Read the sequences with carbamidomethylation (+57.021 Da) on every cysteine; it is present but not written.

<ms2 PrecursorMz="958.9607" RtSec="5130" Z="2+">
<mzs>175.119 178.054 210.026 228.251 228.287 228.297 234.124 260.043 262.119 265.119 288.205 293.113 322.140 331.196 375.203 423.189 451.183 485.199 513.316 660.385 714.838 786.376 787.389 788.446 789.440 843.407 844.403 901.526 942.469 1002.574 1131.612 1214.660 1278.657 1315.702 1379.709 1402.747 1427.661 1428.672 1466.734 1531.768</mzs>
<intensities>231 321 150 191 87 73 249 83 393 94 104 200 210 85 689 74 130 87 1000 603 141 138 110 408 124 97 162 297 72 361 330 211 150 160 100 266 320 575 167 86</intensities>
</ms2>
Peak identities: y1 = 175.12; y2 = 288.21; y4 = 513.32; y5 = 660.39; y6 = 788.45; y7 = 901.53; y8 = 1002.57; y9 = 1131.61; y10 = 1278.66; y11 = 1379.71; y12 = 1466.73; b3 = 322.14; b4 = 451.18; y10-CH4SO = 1214.66; y11-CH4SO = 1315.70; y13-CH4SO = 1531.77; a4 = 423.19; int(YE-CO) = 265.12; int(YE) = 293.11
Likeliest peptide: SAYESTM(+15.99)ETLQFPQIR
Probability: 0.99
Modified residues: oxidation on M7 | Calculated monoisotopic mass: 1915.8986 Da | Precursor error: +4.3 ppm | Backbone bonds with an ion: 12 of 15 | Order not fixed by the main ion series: S1-Y3, P13-Q14

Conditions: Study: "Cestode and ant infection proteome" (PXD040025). This one is from Temnothorax nylanderi. Proteolysis was carried out with trypsin. Which instrument and fragmentation? Q Exactive HF and HCD.